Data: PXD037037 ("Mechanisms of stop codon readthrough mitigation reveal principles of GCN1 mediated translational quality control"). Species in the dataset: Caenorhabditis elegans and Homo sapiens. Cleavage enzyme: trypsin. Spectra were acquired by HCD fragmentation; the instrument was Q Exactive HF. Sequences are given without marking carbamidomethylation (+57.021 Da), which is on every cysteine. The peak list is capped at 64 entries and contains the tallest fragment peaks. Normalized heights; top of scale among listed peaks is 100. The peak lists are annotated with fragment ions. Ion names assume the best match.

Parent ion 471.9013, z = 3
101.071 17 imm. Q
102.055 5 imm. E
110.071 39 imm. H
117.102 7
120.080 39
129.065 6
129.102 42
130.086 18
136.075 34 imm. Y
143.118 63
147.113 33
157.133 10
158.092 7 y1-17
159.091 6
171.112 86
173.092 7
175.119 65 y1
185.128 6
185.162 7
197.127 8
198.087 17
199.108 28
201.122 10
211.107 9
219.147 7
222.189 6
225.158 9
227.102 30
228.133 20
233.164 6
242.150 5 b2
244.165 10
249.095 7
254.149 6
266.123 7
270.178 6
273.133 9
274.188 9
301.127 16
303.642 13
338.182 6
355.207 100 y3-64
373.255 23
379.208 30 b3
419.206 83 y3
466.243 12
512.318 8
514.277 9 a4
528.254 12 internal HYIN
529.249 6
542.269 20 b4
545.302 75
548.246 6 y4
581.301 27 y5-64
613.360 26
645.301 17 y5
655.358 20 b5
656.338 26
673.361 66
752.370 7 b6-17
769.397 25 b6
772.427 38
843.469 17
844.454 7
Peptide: LQHYINPEPM[Oxidation]R (almost certain)
Modified residues: oxidation on M10
Mass error: -3.5 ppm
Bonds covered: 8 of 10
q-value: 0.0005
Protein match: GPI-N-acetylgalactosamine transferase PGAP4 (PGAP4, Q9BRR3)
Residues: 251-261
Protein's organism: Homo sapiens
Neutral mass: 1412.682 Da